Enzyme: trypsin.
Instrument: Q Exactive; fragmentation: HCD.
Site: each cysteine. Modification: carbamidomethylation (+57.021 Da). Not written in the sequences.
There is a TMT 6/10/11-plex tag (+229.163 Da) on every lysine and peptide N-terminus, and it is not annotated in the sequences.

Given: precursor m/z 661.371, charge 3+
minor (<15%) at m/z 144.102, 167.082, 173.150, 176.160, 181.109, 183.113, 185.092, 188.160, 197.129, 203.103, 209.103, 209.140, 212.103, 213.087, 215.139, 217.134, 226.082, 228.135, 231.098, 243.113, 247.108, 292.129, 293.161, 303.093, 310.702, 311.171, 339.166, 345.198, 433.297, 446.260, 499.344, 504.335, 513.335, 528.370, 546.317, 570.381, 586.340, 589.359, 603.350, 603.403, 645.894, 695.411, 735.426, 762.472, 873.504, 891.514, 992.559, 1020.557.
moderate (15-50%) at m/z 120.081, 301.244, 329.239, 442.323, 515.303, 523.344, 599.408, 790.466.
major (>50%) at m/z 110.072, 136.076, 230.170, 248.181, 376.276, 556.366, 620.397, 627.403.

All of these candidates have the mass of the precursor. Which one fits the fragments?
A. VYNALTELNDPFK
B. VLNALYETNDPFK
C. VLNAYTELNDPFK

The answer is VLNAYTELNDPFK, option C. b and y ions with a match: 9 for A, 9 for B and 12 for C.

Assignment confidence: 0.99
Identified fragments: 120.081 -> immonium F; 136.076 -> immonium Y; 185.092 -> internal-DP-CO; 203.103 -> internal-TE-CO; 213.087 -> internal-DP; 228.135 -> internal-LN; 230.170 -> intact tag; 231.098 -> internal-TE; 301.244 -> a1; 310.702 -> y3(2+); 329.239 -> b1; 376.276 -> y1; 442.323 -> b2; 523.344 -> y2; 528.370 -> a3; 556.366 -> b3; 599.408 -> a4; 620.397 -> y3; 627.403 -> b4; 735.426 -> y4; 762.472 -> a5; 790.466 -> b5; 873.504 -> b6-H2O; 891.514 -> b6; 992.559 -> a7; 1020.557 -> b7